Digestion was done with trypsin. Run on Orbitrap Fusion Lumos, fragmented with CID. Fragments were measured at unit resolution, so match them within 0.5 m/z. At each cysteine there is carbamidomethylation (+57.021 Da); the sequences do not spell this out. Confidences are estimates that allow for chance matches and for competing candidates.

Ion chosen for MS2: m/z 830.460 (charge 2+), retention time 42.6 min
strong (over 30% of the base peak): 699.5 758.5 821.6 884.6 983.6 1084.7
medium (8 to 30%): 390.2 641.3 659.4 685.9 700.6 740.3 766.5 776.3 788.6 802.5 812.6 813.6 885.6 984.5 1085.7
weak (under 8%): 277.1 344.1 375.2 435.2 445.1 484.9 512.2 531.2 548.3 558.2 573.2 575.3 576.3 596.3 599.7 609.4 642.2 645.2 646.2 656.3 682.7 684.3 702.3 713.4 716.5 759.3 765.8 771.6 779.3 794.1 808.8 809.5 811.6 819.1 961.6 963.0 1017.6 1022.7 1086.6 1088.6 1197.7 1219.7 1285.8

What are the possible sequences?
1. EGFELTVGKPQVVTR: firm, 99%

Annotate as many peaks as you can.
375.2 -> y3 +VTR | 699.5 -> y6 +PQV | 884.6 -> y8 +GK | 983.6 -> y9 +V | 1084.7 -> y10 +T | 1197.7 -> y11 +L | 576.3 -> b5 | 776.3 -> b7 +TV | 961.6 -> b9 +GK | 1285.8 -> b12 +PQV | 809.5 -> y7-H2O | 445.1 -> b4-H2O | 558.2 -> b5-H2O | 659.4 -> b6-H2O | 758.5 -> b7-H2O | 435.2 -> a4 | 548.3 -> a5 | 821.6 -> parent-H2O++ | 700.6 -> y6 M+1 | 759.3 -> b7-H2O M+1 | 885.6 -> y8 M+1 | 984.5 -> y9 M+1 | 1085.7 -> y10 M+1

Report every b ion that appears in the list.
b5, b7, b9 and b12.

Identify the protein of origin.
Large ribosomal subunit assembly factor BipA (bipA, U1FAX6), residues 390 to 404.

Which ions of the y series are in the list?
y3, y6, y8, y9, y10 and y11.

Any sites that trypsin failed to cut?
Missed cleavages: none.